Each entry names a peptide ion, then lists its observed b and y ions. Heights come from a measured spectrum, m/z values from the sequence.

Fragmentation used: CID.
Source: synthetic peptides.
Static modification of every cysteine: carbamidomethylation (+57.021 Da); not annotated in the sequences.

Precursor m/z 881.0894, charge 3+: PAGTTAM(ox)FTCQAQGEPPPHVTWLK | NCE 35
392.229 2 y6^2+
428.214 5 b5
440.756 6 y7^2+
446.276 4 y3
489.282 16 y8^2+
499.251 5 b6
537.808 84 y9^2+
547.324 8 y4
602.330 4 y10^2+
630.840 6 y11^2+
646.286 13 b7
694.870 5 y12^2+
730.388 8 y13^2+
783.451 6 y6
793.355 14 b8
794.418 11 y14^2+
894.403 4 b9
924.957 6 y16^2+
977.557 13 y8
998.491 16 y17^2+
1047.972 7 b20^2+
1054.433 6 b10
1072.009 6 y18^2+
1074.609 100 y9
1098.496 5 b21^2+
1107.527 19 y19^2+
1158.051 2 y20^2+
1182.492 10 b11
1191.536 7 b22^2+
1203.652 2 y10
1208.575 6 y21^2+
1237.086 12 y22^2+
1248.078 6 b23^2+
1253.529 8 b12
1260.674 22 y11
1272.604 5 y23^2+
1381.588 4 b13
1388.732 2 y12
1438.609 1 b14
1567.652 20 b15
1587.828 1 y14

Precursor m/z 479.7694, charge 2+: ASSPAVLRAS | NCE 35
333.188 5 y3
357.219 22 y7^2+
391.730 100 b8^2+
400.735 19 y8^2+
414.198 1 b5
427.248 1 b9^2+
444.251 2 y9^2+
446.272 8 y4
513.267 4 b6
545.341 5 y5
616.378 2 y6
626.351 2 b7
713.430 11 y7
800.462 3 y8

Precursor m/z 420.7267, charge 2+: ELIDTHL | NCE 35
243.134 4 b2
269.161 6 y2
299.663 35 y5^2+
356.218 3 b3
370.208 25 y3
471.245 2 b4
485.235 100 y4
598.320 18 y5

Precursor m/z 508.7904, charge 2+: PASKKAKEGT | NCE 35
169.097 26 b2
256.129 26 b3
306.130 11 y3
356.229 16 b7^2+
384.224 32 b4
420.751 37 b8^2+
424.745 100 y8^2+
434.225 21 y4
449.261 74 b9^2+
460.264 63 y9^2+
583.356 16 b6
633.357 84 y6
711.451 26 b7
761.452 11 y7
848.484 58 y8
919.521 11 y9

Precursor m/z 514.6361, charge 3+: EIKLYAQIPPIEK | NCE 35
292.176 27 y5^2+
348.718 4 y6^2+
359.710 2 b6^2+
371.229 1 b3
412.747 4 y7^2+
423.740 4 b7^2+
448.266 3 y8^2+
480.282 22 b8^2+
486.292 3 y4
583.345 100 y5
650.387 4 y11^2+
696.429 12 y6
698.398 1 b12^2+
718.413 2 b6
846.472 6 b7
959.556 2 b8

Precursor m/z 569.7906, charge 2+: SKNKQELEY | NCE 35
182.081 8 y1
216.134 11 b2
293.669 32 b5^2+
311.124 7 y2
330.177 4 b3
358.190 4 b6^2+
405.206 10 y6^2+
414.732 8 b7^2+
424.208 5 y3
458.272 11 b4
462.227 10 y7^2+
479.254 100 b8^2+
526.275 9 y8^2+
553.250 10 y4
586.331 7 b5
681.309 5 y5
715.373 16 b6
809.404 12 y6
828.457 46 b7
923.447 31 y7
957.500 25 b8